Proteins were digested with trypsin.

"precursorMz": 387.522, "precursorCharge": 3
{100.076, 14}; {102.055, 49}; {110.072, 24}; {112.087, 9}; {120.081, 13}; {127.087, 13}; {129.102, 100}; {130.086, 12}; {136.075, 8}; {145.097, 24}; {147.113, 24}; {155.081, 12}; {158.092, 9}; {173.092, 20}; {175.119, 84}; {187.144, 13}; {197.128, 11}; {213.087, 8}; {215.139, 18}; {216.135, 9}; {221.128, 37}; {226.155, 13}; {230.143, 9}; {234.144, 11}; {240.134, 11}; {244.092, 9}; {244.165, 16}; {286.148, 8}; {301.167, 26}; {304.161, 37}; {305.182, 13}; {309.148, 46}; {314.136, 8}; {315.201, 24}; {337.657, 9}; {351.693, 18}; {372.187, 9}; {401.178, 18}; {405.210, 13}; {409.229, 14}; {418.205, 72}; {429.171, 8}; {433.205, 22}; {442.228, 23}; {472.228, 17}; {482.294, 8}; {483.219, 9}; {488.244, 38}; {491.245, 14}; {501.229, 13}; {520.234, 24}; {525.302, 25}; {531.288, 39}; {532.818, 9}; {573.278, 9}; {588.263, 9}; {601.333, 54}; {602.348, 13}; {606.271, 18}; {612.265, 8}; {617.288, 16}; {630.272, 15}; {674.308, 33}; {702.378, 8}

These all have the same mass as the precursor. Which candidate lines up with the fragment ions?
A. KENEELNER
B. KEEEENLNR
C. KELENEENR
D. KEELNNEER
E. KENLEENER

Answer: A

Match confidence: 0.99
Fragment ions: immonium E at 102.055, immonium R-NH3 at 112.087, y1-NH3+ at 158.092, y1+ at 175.119, b2-H2O+ at 240.134, y2-H2O+ at 286.148, y2+ at 304.161, b3+ at 372.187, y3-NH3+ at 401.178, y3+ at 418.205, b4-H2O+ at 483.219, b4+ at 501.229, y4+ at 531.288, b5-H2O+ at 612.265, b5+ at 630.272